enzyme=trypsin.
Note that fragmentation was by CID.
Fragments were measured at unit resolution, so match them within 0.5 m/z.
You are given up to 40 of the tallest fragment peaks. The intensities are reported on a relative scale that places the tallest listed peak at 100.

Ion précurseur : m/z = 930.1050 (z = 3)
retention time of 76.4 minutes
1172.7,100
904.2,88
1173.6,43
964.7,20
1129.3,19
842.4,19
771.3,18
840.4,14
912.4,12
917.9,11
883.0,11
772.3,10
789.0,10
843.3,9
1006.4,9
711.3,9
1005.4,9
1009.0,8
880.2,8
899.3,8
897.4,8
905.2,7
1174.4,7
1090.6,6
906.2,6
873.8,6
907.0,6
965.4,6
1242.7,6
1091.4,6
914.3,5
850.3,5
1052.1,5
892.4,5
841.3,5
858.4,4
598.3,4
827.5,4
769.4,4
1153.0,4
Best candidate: VDGDVC[+57.0215]SLNEFSITGSTYAPEGEVLK isolated at M+1
Estimated confidence: low
Identified fragments:
1172.7,100 unknown
904.2,88 unknown
1173.6,43 unknown
964.7,20 unknown
1129.3,19 unknown
842.4,19 y_8
771.3,18 y_7
840.4,14 unknown
912.4,12 unknown
917.9,11 unknown
883.0,11 b_17-H2O^2
772.3,10 y_7 13C
789.0,10 b_15-H2O^2
843.3,9 y_8 13C
1006.4,9 unknown
711.3,9 unknown
1005.4,9 y_9
1009.0,8 b_19^2
880.2,8 unknown
899.3,8 unknown
897.4,8 unknown
905.2,7 unknown
1174.4,7 unknown
1090.6,6 unknown
906.2,6 unknown
873.8,6 unknown
907.0,6 unknown
965.4,6 unknown
1242.7,6 unknown
1091.4,6 unknown
914.3,5 y_17^2
850.3,5 unknown
1052.1,5 unknown
892.4,5 unknown
841.3,5 unknown
858.4,4 unknown
598.3,4 unknown
827.5,4 unknown
769.4,4 b_14^2
1153.0,4 unknown